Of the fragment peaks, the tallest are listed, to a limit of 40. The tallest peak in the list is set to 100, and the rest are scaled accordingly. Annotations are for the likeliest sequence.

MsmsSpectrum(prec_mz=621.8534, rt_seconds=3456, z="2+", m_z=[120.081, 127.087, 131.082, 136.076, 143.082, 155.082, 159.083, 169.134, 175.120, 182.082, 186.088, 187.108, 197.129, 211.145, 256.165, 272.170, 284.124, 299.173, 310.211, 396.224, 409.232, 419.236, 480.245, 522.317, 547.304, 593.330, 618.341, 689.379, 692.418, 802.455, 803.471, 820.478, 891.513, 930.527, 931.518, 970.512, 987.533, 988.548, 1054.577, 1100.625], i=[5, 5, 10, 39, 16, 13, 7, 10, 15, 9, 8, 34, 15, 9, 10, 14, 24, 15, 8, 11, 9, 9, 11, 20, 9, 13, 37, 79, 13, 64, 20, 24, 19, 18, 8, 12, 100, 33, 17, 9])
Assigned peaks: 175.120 = y(1) +R | 419.236 = y(3) +MI | 547.304 = y(4) +Q | 618.341 = y(5) +A | 689.379 = y(6) +A | 802.455 = y(7) +L | 930.527 = y(8) +Q | 987.533 = y(9) +G | 1100.625 = y(10) +I | 143.082 = b(2) +AA | 256.165 = b(3) +I | 970.512 = y(9)-NH3 | 186.088 = int(GQ) | 299.173 = int(IGQ)
Best candidate: AAIGQLAAQMIR (prob. 0.99)
Modified residues: none
Precursor error: +0.7 ppm
Bond coverage: 9 of 11
Protein: Transcriptional regulator, DeoR family (BruAb2_0142, Q579U6)
Location: 80-91
Taxon: Brucella abortus
Order not shown by the fragments: M10-I11
Likely also present: DVPGEPVIYAGAGIIHPR, 3+, precursor 621.01. Ions: 272.170 = y(2) | 409.232 = y(3) | 522.317 = y(4) | 692.418 = y(6) | 820.478 = y(8) | 891.513 = y(9) | 1054.577 = y(10)

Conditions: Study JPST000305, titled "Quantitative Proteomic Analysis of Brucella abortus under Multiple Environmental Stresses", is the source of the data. organism=Brucella abortus. The sample: strain: 104-M; material: cells. Digested with trypsin. Instrument = Q Exactive.